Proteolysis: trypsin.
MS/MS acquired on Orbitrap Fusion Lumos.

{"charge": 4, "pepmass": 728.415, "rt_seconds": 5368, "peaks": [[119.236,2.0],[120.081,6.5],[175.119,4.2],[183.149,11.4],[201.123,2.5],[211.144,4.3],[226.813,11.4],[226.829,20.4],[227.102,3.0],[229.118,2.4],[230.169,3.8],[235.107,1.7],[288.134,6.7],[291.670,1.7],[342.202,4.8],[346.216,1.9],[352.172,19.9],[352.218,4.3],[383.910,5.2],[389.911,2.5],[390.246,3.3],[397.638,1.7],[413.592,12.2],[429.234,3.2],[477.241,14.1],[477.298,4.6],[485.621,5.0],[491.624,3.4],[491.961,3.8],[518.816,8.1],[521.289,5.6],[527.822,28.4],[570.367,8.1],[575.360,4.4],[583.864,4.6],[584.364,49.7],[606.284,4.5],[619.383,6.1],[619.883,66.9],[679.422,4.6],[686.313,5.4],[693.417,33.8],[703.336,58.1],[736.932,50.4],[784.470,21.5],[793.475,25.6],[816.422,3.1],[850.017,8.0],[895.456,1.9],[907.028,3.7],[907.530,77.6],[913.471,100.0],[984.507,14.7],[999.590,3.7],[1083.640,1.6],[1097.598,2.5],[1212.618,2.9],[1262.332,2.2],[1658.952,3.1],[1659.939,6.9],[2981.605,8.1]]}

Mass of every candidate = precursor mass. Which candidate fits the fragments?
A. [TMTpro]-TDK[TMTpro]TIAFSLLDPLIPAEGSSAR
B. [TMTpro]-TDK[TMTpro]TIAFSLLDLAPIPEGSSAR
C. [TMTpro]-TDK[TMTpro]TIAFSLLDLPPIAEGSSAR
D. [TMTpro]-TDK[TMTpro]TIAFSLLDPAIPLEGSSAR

[TMTpro]-TDK[TMTpro]TIAFSLLDLAPIPEGSSAR, labeled B.

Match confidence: secure, 99%
Ions assigned: 175.119 [y1], 477.241 [y5], 606.284 [y6], 703.336 [y7], 352.172 [y7(2+)], 816.422 [y8], 913.471 [y9], 984.507 [y10], 1097.598 [y11], 1212.618 [y12], 521.289 [b2], 477.298 [b3(2+)], 527.822 [b4(2+)], 584.364 [b5(2+)], 619.883 [b6(2+)], 693.417 [b7(2+)], 736.932 [b8(2+)], 793.475 [b9(2+)], 850.017 [b10(2+)], 907.530 [b11(2+)], 999.590 [b13(2+)], 686.313 [y7-NH3], 895.456 [y9-H2O], 518.816 [b4-H2O(2+)], 575.360 [b5-H2O(2+)], 784.470 [b9-H2O(2+)], 183.149 [int. PI-CO], 201.123 [int. SL], 211.144 [int. PI], 227.102 [int. PE], 229.118 [int. LD], 235.107 [int. FS], 342.202 [int. LLD], 429.234 [int. SLLD], 120.081 [F immonium]